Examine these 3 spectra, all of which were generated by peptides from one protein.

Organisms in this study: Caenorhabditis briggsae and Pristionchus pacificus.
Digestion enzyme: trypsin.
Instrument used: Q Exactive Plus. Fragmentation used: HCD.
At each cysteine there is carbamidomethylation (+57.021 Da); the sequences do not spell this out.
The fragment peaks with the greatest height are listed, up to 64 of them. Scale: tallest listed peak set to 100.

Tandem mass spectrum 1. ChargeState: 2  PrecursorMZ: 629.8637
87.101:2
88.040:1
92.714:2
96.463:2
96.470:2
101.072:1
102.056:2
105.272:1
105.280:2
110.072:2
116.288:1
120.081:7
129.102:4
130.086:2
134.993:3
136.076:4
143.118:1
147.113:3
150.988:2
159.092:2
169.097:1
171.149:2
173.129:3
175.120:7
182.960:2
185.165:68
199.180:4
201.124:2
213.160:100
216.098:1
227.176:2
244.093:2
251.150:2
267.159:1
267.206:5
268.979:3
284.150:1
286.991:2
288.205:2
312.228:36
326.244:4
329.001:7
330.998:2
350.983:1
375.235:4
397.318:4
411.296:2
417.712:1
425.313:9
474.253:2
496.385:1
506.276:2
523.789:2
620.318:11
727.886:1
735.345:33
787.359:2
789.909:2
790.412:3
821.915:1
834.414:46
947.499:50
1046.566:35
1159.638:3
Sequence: VLVLVDNMSIR
Est. probability: 99%
Assignments:
imm. D 88.040
int(SI-CO) 173.129
y1 175.120
a2 185.165
int(SI) 201.124
b2 213.160
y2 288.205
b3 312.228
int(LVL) 326.244
y3 375.235
a4 397.318
y7²⁺ 417.712
b4 425.313
y8²⁺ 474.253
y4 506.276
y9²⁺ 523.789
y5 620.318
y6 735.345
y7 834.414
y8 947.499
y9 1046.566

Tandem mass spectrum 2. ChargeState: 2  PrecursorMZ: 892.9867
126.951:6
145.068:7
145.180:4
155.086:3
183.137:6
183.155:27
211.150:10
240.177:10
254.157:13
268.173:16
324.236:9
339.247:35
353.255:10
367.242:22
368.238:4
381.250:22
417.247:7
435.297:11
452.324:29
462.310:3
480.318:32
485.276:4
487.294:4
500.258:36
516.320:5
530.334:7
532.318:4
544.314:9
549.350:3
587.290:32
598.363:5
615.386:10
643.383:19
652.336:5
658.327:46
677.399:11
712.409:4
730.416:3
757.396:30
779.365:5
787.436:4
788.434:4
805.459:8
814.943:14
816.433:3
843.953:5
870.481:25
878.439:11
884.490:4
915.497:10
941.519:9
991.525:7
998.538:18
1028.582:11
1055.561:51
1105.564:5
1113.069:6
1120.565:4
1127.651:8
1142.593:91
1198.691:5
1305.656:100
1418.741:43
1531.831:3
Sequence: VGPILYSGGALVASPNNR
Est. probability: 99%
Assignments:
int(GPIL) 381.250
a5 452.324
b5-H2O 462.310
b5 480.318
int(PILY) 487.294
y4 500.258
y5 587.290
a6 615.386
b6 643.383
y6 658.327
b7-H2O 712.409
b7 730.416
y7 757.396
b8 787.436
b8 iso1 788.434
y16²⁺ 814.943
y8 870.481
b10 915.497
y9 941.519
y10 998.538
b11 1028.582
y11 1055.561
b12 1127.651
y12 1142.593
b13 1198.691
y13 1305.656
y14 1418.741
y15 1531.831

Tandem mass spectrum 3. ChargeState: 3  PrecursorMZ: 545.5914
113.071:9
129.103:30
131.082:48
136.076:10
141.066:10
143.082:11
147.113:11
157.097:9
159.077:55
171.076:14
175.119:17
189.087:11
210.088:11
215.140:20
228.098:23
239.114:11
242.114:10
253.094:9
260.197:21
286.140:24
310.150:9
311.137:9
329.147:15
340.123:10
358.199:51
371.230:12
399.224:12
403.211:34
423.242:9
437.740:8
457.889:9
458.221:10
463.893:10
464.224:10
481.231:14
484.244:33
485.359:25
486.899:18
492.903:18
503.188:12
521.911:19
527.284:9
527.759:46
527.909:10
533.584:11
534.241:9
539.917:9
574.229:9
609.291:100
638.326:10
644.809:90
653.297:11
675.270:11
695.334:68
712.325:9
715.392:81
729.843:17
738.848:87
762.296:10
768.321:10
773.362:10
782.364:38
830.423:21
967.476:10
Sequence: ASSTAYSHDPSKPMR
Est. probability: 99%
Assignments:
a2 131.082
imm. Y 136.076
b2-H2O 141.066
b2 159.077
int(ST-H2O) 171.076
y1 175.119
int(ST) 189.087
b3-H2O 228.098
int(HD) 253.094
b4-H2O 329.147
int(SHD) 340.123
y6²⁺ 358.199
y3 403.211
y12³⁺ 463.893
y12³⁺ iso1 464.224
y8²⁺ 484.244
y13³⁺ 492.903
int(YSHD) 503.188
y14³⁺ 521.911
y9²⁺ 527.759
prec-NH3³⁺ 539.917
y10²⁺ 609.291
y11²⁺ 644.809
y12²⁺ 695.334
y6 715.392
y13-H2O²⁺ 729.843
y13²⁺ 738.848
y14-H2O²⁺ 773.362
y14²⁺ 782.364
y7 830.423
y8 967.476

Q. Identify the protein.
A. Dolichyl-diphosphooligosaccharide--protein glycosyltransferase 48 kDa subunit (WBGene00112368, A0A2A6D3I9, Pristionchus pacificus).

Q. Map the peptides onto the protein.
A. VLVLVDNMSIR (724-734), VGPILYSGGALVASPNNR (870-887), ASSTAYSHDPSKPMR (895-909).

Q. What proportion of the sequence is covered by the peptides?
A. A total of 44 of 1145 residues (4%).